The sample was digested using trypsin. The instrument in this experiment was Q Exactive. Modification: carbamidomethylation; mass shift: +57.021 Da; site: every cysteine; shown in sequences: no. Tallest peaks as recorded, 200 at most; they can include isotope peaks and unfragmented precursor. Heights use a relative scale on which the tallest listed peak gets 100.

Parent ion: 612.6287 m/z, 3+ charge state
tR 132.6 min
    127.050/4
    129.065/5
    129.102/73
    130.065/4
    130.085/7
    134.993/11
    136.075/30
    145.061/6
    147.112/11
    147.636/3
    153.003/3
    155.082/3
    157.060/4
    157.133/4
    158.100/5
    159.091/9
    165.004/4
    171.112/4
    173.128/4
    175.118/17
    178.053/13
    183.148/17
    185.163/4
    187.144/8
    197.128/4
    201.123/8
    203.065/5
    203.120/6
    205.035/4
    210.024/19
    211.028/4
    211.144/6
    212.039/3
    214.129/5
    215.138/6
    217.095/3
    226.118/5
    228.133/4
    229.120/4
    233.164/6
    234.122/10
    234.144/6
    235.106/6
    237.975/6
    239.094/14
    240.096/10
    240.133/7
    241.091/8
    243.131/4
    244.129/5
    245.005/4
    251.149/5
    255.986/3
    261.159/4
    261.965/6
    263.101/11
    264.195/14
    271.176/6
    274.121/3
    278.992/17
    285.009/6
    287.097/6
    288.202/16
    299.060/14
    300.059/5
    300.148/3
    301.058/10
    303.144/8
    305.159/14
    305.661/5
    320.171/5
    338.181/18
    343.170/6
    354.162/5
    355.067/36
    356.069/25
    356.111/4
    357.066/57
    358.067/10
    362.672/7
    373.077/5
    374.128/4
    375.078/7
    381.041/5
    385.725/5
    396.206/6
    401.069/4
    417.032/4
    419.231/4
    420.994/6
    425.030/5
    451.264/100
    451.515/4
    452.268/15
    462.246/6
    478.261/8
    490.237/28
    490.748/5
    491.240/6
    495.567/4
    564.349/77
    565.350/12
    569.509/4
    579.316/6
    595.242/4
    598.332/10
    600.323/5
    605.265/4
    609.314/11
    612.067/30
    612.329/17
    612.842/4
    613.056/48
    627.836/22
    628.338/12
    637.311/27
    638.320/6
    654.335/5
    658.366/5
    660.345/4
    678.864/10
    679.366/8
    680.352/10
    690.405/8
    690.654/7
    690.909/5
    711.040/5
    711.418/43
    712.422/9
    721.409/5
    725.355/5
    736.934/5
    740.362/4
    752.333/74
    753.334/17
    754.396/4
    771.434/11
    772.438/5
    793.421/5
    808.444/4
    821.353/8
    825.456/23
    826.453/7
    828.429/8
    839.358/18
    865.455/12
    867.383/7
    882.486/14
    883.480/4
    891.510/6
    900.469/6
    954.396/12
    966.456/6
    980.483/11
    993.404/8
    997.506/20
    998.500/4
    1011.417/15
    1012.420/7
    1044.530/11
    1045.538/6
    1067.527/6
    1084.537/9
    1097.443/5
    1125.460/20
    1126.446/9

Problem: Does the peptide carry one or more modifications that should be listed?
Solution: Yes, record deamidation on N8.

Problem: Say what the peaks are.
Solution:
mz,ion
288.20,y2
451.26,y3
564.35,y4
711.42,y5
825.46,y6
882.49,y7
997.51,y8
1084.54,y9
214.13,b2
343.17,b3
490.24,b4
637.31,b5
752.33,b6
839.36,b7
954.40,b8
1011.42,b9
1125.46,b10
271.18,y2-NH3
808.44,y6-NH3
865.46,y7-NH3
980.48,y8-NH3
490.75,y8-NH3 2+
1067.53,y9-NH3
821.35,b7-H2O
993.40,b9-H2O
462.25,a4
609.31,a5
203.07,int. DS
233.16,int. FL-CO
235.11,int. FD-CO
261.16,int. FL
263.10,int. FD
287.10,int. N(deam)GN
320.17,int. YR
374.13,int. SN(deam)GN
136.08,imm Y
452.27,y3 iso1
491.24,b4 iso1
565.35,y4 iso1
638.32,b5 iso1
712.42,y5 iso1
753.33,b6 iso1
826.45,y6 iso1
1012.42,b9 iso1

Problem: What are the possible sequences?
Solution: GREFFDSN(deam)GNFLYRI
Confidence: high, 99%

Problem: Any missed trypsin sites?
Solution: Total missed: 2 (after R2 and R14).

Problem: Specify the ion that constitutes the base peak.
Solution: The ion y3 gives the peak at m/z 451.264; it corresponds to the last 3 residues (YRI), charge 1+.